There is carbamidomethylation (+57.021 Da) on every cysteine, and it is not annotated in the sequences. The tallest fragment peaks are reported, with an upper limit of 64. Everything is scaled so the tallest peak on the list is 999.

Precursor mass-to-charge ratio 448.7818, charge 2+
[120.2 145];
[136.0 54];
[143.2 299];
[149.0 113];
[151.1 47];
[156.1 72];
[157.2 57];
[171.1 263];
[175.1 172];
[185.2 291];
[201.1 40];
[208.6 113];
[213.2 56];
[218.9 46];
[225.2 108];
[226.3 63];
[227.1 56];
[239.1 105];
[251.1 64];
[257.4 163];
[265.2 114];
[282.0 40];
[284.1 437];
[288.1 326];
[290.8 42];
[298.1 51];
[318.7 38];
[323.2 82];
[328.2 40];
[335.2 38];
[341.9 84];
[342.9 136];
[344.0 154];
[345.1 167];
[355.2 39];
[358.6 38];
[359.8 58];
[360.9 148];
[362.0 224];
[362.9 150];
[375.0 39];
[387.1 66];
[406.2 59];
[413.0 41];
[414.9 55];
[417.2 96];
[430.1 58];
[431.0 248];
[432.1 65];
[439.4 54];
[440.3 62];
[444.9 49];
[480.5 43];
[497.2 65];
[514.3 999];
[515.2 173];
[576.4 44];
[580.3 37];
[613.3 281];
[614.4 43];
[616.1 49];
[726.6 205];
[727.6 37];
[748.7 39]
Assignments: y1 +R = 175.1; y2 +L = 288.1; y3 +E = 417.2; y4 +P = 514.3; y5 +V = 613.3; y6 +L = 726.6; b2 +GL = 171.1; b3 +L = 284.1; a2 = 143.2; y4 13C = 515.2; y5 13C = 614.4; y6 13C = 727.6
Best match: GLLVPELR - 99%
Modifications: none; Chemical formula: C41H73N11O11; Calculated mass: 895.5491 Da; Share of listed intensity explained: 44%; Backbone bonds with an ion: 6 of 7; Species: Methylorubrum extorquens; Residues whose order the peaks leave open: G1-L2

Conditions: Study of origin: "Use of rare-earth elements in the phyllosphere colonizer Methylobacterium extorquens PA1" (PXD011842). The sample is from Methylorubrum extorquens PA1. Recorded for this sample: strain: PA1; material: bacterial cells; setting: in planta (Arabidopsis thaliana phyllosphere). Protein cleavage by trypsin. For these measurements the instrument was Orbitrap Fusion and fragmentation was done by HCD. Fragment m/z values are accurate only to about 0.5.